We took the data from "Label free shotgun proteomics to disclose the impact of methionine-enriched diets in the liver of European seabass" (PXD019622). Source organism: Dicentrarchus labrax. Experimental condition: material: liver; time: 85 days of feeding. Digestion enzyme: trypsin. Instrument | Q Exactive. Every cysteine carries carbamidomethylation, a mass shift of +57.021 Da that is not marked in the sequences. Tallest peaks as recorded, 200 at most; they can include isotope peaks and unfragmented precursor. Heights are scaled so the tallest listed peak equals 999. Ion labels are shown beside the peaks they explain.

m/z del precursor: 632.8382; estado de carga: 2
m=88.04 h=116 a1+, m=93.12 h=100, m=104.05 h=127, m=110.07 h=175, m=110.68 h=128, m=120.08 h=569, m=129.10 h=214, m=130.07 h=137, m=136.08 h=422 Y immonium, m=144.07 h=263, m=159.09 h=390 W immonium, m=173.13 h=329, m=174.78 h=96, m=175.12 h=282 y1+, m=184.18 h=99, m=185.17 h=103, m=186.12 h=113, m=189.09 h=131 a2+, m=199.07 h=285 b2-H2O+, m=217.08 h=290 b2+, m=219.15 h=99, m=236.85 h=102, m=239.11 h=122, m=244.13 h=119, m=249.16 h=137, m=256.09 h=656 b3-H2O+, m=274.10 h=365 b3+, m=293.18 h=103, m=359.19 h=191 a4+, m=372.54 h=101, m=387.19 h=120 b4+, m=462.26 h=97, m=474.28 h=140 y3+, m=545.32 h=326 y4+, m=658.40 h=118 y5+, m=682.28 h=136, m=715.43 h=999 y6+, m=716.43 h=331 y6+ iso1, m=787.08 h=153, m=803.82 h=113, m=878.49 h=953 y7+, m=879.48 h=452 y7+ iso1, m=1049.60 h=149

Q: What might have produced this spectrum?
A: DTGLYGLALWR (prob. 0.99)